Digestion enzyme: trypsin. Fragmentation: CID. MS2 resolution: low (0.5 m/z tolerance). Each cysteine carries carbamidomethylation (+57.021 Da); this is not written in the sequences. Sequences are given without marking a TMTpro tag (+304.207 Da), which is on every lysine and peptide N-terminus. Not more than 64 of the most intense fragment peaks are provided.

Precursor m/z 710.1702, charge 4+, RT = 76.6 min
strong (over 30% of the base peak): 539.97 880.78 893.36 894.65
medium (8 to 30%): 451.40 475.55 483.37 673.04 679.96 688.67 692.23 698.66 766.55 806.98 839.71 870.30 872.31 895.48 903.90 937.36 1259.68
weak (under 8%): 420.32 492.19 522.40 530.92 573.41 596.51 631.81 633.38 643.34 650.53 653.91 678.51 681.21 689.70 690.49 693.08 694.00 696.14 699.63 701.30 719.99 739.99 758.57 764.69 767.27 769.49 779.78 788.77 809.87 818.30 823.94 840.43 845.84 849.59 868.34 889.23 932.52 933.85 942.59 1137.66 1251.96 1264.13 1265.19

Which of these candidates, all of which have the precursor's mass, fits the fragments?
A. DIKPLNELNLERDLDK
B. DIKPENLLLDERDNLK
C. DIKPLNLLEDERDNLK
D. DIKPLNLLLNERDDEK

DIKPENLLLDERDNLK, option B. Totals of matched b and y ions: 14 for A, 17 for B, 12 for C and 8 for D.

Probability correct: 99%
What each peak is:
m/z 539.97: y6 2+
m/z 880.78: b10 2+
m/z 483.37: b3 2+
m/z 937.36: y13 2+
m/z 451.40: y1
m/z 806.98: y15 3+
m/z 475.55: y5 2+
m/z 766.55: b8 2+
m/z 823.94: y11 2+
m/z 678.51: y3
m/z 1137.66: b14 2+
m/z 932.52: y5-NH3
m/z 420.32: b1